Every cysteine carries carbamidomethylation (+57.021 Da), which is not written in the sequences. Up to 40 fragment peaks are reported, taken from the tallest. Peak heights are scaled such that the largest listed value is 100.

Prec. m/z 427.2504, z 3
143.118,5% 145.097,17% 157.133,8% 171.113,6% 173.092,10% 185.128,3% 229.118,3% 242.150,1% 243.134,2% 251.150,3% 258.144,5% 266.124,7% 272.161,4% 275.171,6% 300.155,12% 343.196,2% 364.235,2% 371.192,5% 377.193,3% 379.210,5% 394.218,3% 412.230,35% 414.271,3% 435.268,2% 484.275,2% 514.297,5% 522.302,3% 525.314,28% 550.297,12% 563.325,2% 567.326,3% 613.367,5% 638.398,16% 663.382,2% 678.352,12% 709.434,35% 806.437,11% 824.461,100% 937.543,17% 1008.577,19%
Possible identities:
- TAVAIDAIIHQK (99%)
PTMs: none | Monoisotopic mass: 1278.7296 Da | Precursor error: -0.2 ppm | Explained intensity: 85% | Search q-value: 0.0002 | From protein: ATP synthase subunit alpha (PPAR00522_LOCUS16928, A0A7S0V9Y1)
Peaks accounted for:
143.118,5%(int AV-CO) 145.097,17%(a2) 157.133,8%(int AI-CO) 171.113,6%(int AV) 173.092,10%(b2) 185.128,3%(int AI) 229.118,3%(int ID) 242.150,1%(int AVA) 243.134,2%(?) 251.150,3%(int IH) 258.144,5%(y2-NH3) 266.124,7%(int HQ) 272.161,4%(b3) 275.171,6%(y2) 300.155,12%(int AID) 343.196,2%(b4) 364.235,2%(int IIH) 371.192,5%(int AIDA) 377.193,3%(?) 379.210,5%(int IHQ) 394.218,3%(y3-H2O) 412.230,35%(y3) 414.271,3%(?) 435.268,2%(int AIIH) 484.275,2%(?) 514.297,5%(?) 522.302,3%(?) 525.314,28%(y4) 550.297,12%(?) 563.325,2%(?) 567.326,3%(?) 613.367,5%(?) 638.398,16%(y5) 663.382,2%(?) 678.352,12%(?) 709.434,35%(y6) 806.437,11%(?) 824.461,100%(y7) 937.543,17%(y8) 1008.577,19%(y9)

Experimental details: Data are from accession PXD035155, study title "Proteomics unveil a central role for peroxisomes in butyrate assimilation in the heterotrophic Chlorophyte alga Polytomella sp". Source species: Polytomella sp. SAG 198.80. The peptides result from digestion with trypsin. Acquisition instrument: Q Exactive HF.